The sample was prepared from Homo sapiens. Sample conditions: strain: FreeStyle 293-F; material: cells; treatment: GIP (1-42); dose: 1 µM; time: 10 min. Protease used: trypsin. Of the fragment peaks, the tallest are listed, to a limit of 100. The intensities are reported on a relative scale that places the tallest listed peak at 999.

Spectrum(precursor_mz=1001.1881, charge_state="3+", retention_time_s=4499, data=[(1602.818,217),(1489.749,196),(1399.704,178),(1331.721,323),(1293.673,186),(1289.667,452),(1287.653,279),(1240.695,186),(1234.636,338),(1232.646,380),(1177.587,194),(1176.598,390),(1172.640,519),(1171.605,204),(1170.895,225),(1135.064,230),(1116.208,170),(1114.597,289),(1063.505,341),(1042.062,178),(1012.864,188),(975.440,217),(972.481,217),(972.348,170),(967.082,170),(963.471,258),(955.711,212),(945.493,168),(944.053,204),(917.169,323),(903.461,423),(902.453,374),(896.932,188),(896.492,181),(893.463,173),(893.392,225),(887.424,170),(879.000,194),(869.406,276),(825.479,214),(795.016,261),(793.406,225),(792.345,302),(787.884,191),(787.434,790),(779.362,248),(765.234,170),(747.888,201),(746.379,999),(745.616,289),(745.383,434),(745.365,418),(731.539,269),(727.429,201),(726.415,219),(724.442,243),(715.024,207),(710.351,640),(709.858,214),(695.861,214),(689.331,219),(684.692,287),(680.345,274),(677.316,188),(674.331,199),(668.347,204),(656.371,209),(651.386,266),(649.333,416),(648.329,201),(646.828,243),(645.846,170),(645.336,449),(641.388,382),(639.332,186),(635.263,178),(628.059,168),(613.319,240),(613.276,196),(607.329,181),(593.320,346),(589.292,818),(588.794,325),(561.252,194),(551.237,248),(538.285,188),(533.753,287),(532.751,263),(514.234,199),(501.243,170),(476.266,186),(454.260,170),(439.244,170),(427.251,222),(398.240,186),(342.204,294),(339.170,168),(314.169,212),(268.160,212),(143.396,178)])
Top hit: no peptide assigned
Precursor neutral mass: 3000.542 Da